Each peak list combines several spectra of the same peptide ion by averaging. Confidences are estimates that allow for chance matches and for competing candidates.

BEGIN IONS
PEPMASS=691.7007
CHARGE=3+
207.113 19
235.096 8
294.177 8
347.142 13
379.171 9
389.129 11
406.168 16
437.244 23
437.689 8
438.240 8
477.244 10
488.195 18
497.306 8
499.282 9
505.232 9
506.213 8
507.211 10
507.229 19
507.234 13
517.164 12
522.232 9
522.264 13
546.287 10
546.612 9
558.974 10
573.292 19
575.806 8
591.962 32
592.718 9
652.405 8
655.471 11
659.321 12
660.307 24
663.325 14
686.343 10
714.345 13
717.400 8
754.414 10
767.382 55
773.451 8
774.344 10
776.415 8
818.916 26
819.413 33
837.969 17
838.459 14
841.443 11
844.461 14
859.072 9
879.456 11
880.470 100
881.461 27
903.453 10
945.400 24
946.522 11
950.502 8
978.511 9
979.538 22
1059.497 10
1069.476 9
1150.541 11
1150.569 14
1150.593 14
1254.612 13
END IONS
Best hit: LSVHPLTAPVLGNDHAEFR (confidence 90%)
Mods: none; Monoisotopic mass: 2072.0803 Da; Matched intensity: 25%; Residues the ladder does not order: L1-V3, P5-T7, P9-L11, G12-N13, A16-R19
Peak identities: y4 at 522.264; y5 at 659.321; y6 at 774.344; y8 at 945.400; y11 at 1254.612; y12 2+ at 663.325; y15 2+ at 818.916; y16 3+ at 591.962; b4 at 437.244; b15 2+ at 776.415; y4-NH3 at 505.232; y6-NH3 2+ at 379.171; b10-H2O 2+ at 499.282; b4 13C at 438.240; y15 2+ 13C at 819.413

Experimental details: Sample source (organism): Zea mays. Fragmentation = CID.